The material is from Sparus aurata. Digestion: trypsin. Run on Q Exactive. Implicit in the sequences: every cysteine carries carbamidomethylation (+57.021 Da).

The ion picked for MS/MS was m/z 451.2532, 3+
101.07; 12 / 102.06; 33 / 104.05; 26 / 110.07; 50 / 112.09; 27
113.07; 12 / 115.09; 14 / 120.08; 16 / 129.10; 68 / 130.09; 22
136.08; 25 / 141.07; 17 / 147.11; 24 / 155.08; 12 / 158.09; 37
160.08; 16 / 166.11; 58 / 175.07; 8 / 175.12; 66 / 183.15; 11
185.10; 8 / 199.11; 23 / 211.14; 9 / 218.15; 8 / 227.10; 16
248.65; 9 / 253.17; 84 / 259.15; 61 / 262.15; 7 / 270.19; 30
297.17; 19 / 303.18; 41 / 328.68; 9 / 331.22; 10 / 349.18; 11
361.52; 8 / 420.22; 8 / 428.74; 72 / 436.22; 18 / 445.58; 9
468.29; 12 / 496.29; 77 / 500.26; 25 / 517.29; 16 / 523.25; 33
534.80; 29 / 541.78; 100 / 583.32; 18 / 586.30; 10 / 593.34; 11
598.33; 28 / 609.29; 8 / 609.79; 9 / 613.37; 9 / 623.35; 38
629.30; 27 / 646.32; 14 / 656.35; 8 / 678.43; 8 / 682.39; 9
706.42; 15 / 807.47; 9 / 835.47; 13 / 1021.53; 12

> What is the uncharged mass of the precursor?
1350.738 Da, obtained as 3 × (m/z − 1.00728).

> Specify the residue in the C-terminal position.
Arginine (R)

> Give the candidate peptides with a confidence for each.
{"IRPEPLEGERR": 0.99}

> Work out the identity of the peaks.
E immonium 102.06
R-17 immonium 112.09
y1-17 158.09
y2^2+ 166.11
y1 175.12
int(PL-28) 183.15
int(PE-28) 199.11
int(PL) 211.14
int(PE) 227.10
b4^2+ 248.65
b2-17 253.17
y4^2+ 259.15
b2 270.19
b5^2+ 297.17
y2 331.22
y9^3+ 361.52
y7-17^2+ 420.22
y7^2+ 428.74
precursor-17^3+ 445.58
a4 468.29
b4 496.29
y4-17 500.26
y4 517.29
y9^2+ 541.78
b5 593.34
y5-17 629.30
y5 646.32
a6 678.43
b6 706.42
a7 807.47
b7 835.47
b9 1021.53